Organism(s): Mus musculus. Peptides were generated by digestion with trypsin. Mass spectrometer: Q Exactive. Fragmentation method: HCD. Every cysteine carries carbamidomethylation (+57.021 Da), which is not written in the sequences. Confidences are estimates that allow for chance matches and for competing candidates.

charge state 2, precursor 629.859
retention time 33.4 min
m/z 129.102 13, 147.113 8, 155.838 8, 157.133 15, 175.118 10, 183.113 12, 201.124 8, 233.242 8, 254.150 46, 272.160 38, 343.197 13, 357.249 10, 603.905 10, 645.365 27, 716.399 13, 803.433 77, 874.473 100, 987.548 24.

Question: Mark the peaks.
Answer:
| m/z | ion |
|---|---|
| 175.12 | y(1) |
| 645.37 | y(4) |
| 716.40 | y(5) |
| 803.43 | y(6) |
| 874.47 | y(7) |
| 987.55 | y(8) |
| 201.12 | b(2) |
| 272.16 | b(3) |
| 183.11 | b(2)-18 |
| 254.15 | b(3)-18 |
| 343.20 | int(SAIA) |

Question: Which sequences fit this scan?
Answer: ISAIASAEVK[GG]R
Posterior probability: 99%
Close rivals: none close

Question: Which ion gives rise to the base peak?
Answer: m/z 874.473, ion y(7), the last 7 residues (ASAEVKR), charge 1+.